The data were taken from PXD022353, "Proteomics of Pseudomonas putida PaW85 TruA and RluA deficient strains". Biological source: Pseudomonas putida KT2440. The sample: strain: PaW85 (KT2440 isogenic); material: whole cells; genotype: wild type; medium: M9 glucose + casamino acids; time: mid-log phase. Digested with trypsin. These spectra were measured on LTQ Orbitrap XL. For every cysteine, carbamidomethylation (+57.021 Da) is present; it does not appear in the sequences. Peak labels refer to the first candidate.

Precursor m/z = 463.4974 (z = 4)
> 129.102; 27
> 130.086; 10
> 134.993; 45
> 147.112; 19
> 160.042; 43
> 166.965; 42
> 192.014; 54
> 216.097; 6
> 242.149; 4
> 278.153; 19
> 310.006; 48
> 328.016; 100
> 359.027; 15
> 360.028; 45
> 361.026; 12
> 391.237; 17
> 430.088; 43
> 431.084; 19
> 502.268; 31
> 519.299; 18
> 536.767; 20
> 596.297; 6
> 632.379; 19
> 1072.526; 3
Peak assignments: 147.112 is y(1) +K, 278.153 is y(2) +M, 391.237 is y(3) +L, 519.299 is y(4) +Q, 632.379 is y(5) +L, 216.097 is b(2) +TN, 1072.526 is b(10), 536.767 is b(10)^2+, 129.102 is y(1)-18, 130.086 is y(1)-17, 502.268 is y(4)-17
Sequence: TNKEKVDADAFLQLMK
Confidence: fairly confident
Modified residues: none
Formula: C81H135N21O26S
Calculated monoisotopic mass: 1849.9608 Da
Mass error: -0.2 ppm
Matched intensity: 28%
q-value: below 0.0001
Species: Pseudomonas putida
Precursor neutral mass: 1849.960 Da
Residues the ladder does not order: T1-N2, K3-A10